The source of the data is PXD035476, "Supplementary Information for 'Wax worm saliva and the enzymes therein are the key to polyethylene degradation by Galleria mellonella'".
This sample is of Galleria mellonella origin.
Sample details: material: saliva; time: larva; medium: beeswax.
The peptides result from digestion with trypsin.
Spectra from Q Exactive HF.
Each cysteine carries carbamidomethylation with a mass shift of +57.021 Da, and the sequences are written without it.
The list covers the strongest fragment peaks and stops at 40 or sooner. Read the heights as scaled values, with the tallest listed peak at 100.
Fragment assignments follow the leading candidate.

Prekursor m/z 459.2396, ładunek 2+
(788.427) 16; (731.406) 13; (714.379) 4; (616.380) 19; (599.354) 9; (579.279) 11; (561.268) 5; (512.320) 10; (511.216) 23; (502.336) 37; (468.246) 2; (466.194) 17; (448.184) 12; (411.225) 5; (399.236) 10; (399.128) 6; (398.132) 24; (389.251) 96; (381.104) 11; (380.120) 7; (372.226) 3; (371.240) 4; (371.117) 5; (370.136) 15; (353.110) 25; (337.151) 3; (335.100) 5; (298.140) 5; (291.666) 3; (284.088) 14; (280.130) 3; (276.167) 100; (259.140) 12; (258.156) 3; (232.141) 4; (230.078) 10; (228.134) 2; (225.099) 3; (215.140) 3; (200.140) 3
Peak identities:
276.167  y2+ +TR
389.251  y3+ +I
502.336  y4+ +L
616.380  y5+ +N
731.406  y6+ +D
788.427  y7+ +G
258.156  y2-H2O+
259.140  y2-NH3+
371.240  y3-H2O+
372.226  y3-NH3+
599.354  y5-NH3+
714.379  y6-NH3+
284.088  b3-H2O+
398.132  b4-H2O+
511.216  b5-H2O+
200.140  NL-CO internal
215.140  IT internal
228.134  NL internal
230.078  DN internal
Matches:
  EGDNLITR (confidence 0.99)
Mods: none
Formula: C37H64N12O15
Calculated monoisotopic mass: 916.4614 Da
Precursor mass error: +3.5 ppm
Cleavages seen: 6 of 7
Neutral mass: 916.465 Da